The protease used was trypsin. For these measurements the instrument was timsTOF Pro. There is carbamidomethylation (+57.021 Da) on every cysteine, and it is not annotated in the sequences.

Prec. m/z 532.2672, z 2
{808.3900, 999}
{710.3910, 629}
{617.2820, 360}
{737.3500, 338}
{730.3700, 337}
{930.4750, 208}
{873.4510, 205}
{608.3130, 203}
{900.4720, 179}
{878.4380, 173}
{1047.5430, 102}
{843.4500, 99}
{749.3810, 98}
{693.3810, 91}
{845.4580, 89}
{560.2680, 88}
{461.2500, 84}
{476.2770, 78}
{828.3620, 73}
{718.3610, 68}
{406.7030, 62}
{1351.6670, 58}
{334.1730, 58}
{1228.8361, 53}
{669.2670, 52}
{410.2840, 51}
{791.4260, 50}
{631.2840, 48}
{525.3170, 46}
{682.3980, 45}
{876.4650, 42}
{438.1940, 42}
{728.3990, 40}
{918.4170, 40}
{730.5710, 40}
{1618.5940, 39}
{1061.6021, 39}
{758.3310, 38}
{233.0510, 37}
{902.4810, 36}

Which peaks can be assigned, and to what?
560.2680  y6
617.2820  y7 +G
730.3700  y8 +L
843.4500  y9 +L
900.4720  y10 +G
334.1730  b3 +YGL

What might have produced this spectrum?
YGLLGPN[Deamidated]GSGK [probable, 90%]

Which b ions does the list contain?
b3.

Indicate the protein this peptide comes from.
Elongation factor 3 (PDIGIT_LOCUS7130, A0A9W4UFS0), residues 472 to 482.

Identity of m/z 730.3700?
The ion y8 gives the peak at m/z 730.3700; it corresponds to the last 8 residues (LGPNGSGK), charge 1+.